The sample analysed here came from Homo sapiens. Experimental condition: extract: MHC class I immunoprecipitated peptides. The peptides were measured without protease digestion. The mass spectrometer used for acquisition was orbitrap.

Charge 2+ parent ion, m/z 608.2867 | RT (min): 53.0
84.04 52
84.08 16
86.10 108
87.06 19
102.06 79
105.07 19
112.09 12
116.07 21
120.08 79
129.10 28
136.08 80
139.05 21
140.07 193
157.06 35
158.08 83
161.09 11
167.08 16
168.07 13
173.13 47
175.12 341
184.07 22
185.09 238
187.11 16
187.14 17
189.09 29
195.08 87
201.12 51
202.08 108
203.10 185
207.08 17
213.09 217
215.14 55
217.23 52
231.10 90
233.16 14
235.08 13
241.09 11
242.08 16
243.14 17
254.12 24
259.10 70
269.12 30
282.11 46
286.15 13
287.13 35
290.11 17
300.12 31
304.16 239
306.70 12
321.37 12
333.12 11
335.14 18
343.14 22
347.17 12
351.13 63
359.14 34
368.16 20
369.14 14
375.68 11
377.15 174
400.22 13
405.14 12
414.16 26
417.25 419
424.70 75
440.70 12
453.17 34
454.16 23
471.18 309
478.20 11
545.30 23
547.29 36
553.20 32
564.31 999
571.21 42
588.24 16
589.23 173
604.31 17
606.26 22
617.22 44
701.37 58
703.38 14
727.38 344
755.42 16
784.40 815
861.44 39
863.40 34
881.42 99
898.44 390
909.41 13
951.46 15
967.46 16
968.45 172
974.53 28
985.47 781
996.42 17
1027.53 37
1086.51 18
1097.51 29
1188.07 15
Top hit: ETSNGYFLER
ID confidence: 0.99
Formula: C53H78N14O19
Calculated mass: 1214.5568 Da
Precursor mass error: +1.7 ppm
Share of listed intensity explained: 73%
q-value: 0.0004
Protein: Ubiquitin carboxyl-terminal hydrolase 9X (USP9X, Q93008)
Location: 2450-2459
Peaks accounted for: y1 (175.12), y2 (304.16), y3 (417.25), y4 (564.31), y5 (727.38), y6 (784.40), y7 (898.44), y8 (985.47), b2 (231.10), y2-H2O (286.15), y2-NH3 (287.13), y3-NH3 (400.22), y4-NH3 (547.29), y7-NH3 (881.42), y8-H2O (967.46), y8-NH3 (968.45), b2-H2O (213.09), b3-H2O (300.12), b4-H2O (414.16), b5-H2O (471.18), a1 (102.06), a2 (203.10), internal TS-CO (161.09), internal SN-H2O (184.07), internal TS (189.09), internal SN (202.08), internal LE-CO (215.14), internal SNG-H2O (241.09), internal LE (243.14), internal SNG (259.10), internal NGY (335.14), Imm-E-H2O (84.04), Imm-L/I (86.10), Imm-N (87.06), Imm-R-NH3 (112.09), Imm-F (120.08), Imm-Y (136.08)